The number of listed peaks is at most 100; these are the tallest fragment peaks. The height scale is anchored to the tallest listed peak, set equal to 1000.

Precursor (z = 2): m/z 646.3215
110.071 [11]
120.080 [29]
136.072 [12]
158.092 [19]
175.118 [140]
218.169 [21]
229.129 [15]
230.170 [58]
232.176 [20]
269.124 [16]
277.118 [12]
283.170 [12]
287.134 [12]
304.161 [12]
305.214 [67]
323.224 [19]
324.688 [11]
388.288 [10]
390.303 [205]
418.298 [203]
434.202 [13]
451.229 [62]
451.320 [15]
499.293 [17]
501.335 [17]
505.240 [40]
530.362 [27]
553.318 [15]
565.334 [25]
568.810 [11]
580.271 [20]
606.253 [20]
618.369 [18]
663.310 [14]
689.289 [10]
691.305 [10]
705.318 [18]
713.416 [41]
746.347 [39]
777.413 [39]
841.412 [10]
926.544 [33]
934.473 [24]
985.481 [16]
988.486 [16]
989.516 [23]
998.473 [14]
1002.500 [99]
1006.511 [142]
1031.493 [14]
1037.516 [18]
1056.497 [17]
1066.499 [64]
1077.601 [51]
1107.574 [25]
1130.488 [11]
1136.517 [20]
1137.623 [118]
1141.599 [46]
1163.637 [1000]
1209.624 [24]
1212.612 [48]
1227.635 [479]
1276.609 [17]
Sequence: (+304.21)-IM(+15.99)M(+15.99)EFER, probability 99%
Modified residues: a TMTpro tag on the N-terminus, oxidation on M2 and oxidation on M3 | Chemical formula: C49[13C]7H91N11[15N]2O17S2 | Calculated mass: 1290.6273 Da | Precursor mass error: +0.9 ppm | Matched intensity: 24% | Backbone bonds with an ion: 6 of 6 | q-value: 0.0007 | Order taken from the database: none
Marked peaks: y1 = 175.118, y2 = 304.161, y3 = 451.229, y4 = 580.271, b1 = 418.298, b2 = 565.334, b4 = 841.412, b5 = 988.486, y1-NH3 = 158.092, y2-NH3 = 287.134, y3-NH3 = 434.202, y5-CH4SO = 663.310, b2-CH4SO = 501.335, b4-CH4SO = 777.413, a1 = 390.303, imm. F = 120.080, whole tag = 305.214

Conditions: organism=Mus musculus. The sample: strain: C57BL/6J; genotype: wild type; mixed in run: ages 6, 15, 24 and 30 months. The protease used was trypsin. MS/MS acquired on Orbitrap Fusion Lumos.